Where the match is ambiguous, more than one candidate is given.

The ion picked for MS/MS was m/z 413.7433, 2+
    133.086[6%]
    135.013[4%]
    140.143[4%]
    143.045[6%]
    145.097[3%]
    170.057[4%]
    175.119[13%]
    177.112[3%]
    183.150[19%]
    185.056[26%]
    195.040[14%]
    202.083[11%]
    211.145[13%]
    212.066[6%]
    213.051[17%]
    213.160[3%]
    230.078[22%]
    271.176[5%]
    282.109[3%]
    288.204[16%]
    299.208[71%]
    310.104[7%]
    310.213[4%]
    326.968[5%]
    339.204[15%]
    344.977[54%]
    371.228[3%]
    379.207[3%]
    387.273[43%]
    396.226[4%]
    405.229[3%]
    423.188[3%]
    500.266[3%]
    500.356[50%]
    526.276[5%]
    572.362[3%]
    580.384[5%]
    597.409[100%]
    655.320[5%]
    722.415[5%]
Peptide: DNPLVIR
Confidence: near certain, 99%
Competing matches: none
Elemental formula: C36H63N11O11 | Calculated mass: 825.4709 Da | Backbone bonds with an ion: 5 of 6 | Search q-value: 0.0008 | Observed mass: 825.472 Da
Peak assignments: 175.119 -> y1 | 288.204 -> y2 | 387.273 -> y3 | 500.356 -> y4 | 597.409 -> y5 | 299.208 -> y5++ | 230.078 -> b2 | 271.176 -> y2-NH3 | 580.384 -> y5-NH3 | 212.066 -> b2-H2O | 213.051 -> b2-NH3 | 310.104 -> b3-NH3 | 423.188 -> b4-NH3 | 202.083 -> a2 | 405.229 -> prec-NH3++ | 183.150 -> internal PL-CO | 211.145 -> internal PL | 213.160 -> internal LV | 310.213 -> internal PLV

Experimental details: Proteins were proteolysed with trypsin. The mass spectrometer used was LTQ Orbitrap Elite, with HCD as the fragmentation method.